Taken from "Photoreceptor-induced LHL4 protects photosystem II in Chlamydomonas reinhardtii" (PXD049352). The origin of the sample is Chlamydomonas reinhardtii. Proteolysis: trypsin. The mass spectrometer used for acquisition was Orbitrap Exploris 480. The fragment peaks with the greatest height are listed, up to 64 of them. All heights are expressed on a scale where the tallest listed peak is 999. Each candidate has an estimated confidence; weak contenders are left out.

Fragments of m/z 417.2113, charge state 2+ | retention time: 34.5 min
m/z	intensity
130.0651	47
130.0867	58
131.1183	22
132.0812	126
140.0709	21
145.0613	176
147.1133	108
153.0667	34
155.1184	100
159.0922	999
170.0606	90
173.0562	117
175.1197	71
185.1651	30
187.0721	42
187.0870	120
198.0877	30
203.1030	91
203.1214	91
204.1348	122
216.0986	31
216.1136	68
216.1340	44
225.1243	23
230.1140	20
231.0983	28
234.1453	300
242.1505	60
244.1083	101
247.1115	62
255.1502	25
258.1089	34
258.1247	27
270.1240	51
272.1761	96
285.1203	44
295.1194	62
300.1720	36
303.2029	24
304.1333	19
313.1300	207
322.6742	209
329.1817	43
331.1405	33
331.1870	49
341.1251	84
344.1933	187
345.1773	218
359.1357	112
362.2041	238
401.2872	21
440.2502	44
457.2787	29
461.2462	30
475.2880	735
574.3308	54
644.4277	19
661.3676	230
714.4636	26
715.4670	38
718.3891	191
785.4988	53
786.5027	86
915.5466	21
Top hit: N[Deamidated]GWIQSK (confidence 99%)
Modifications: deamidation on N1
Molecular formula: C37H56N10O12
Theoretical neutral mass: 832.4079 Da
Error: +0.2 ppm
Cleavages seen: 6 of 6
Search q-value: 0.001
Measured neutral mass: 832.408 Da
Ions assigned: 159.0922 (imm W) | 475.2880 (y4) | 234.1453 (y2) | 362.2041 (y3) | 661.3676 (y5) | 345.1773 (y3-NH3) | 322.6742 (y5-NH3^2) | 718.3891 (y6) | 344.1933 (y3-H2O) | 145.0613 (a2) | 173.0562 (b2) | 359.1357 (b3) | 147.1133 (y1) | 244.1083 (internal GW) | 272.1761 (internal WI-CO) | 341.1251 (b3-H2O) | 216.1136 (internal GW-CO) | 242.1505 (internal IQ) | 130.0867 (y1-NH3) | 331.1870 (y5^2) | 216.1340 (y2-H2O) | 329.1817 (internal IQS) | 300.1720 (internal WI) | 331.1405 (a3) | 216.0986 (internal QS) | 198.0877 (internal QS-H2O) | 457.2787 (y4-H2O)